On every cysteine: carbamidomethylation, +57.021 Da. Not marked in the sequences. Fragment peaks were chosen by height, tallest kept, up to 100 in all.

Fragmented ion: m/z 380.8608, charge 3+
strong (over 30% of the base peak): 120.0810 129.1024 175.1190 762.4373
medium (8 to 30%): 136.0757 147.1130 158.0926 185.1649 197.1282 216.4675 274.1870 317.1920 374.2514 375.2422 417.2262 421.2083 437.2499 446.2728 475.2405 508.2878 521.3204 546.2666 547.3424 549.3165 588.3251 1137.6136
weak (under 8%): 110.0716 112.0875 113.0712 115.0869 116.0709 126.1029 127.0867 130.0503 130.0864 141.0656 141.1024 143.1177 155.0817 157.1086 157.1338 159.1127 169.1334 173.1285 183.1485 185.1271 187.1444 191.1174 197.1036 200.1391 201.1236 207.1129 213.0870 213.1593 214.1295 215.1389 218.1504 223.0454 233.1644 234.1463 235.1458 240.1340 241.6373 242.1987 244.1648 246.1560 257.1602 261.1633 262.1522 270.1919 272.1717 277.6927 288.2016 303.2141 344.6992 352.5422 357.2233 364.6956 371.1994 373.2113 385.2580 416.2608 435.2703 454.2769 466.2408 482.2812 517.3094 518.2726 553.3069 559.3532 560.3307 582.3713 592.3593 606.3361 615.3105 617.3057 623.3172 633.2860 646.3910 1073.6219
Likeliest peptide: KEYPDAYVR (99%)
Monoisotopic mass: 1139.5611 Da
Explained intensity: 22%
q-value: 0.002
Neutral mass: 1139.561 Da
Order not fixed by the main ion series: K1-Y3
Peak identities:
112.0875,immonium R-NH3
136.0757,immonium Y
157.1086,y1-H2O
158.0926,y1-NH3
175.1190,y1
240.1340,b2-H2O
257.1602,y2-NH3
274.1870,y2
421.2083,b3
437.2499,y3
508.2878,y4
623.3172,y5
633.2860,b5

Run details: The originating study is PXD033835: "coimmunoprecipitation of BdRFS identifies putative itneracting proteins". Source organism: Brachypodium distachyon. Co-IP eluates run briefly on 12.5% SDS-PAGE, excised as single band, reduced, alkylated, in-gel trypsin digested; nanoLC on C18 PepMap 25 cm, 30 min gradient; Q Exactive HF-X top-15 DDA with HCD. Sample conditions: material: leaf; health: healthy; extract: co-immunoprecipitation eluate, in-gel trypsin digest. The proteins had been digested by trypsin. The software merged each recognised isotope cluster into one peak at charge 1.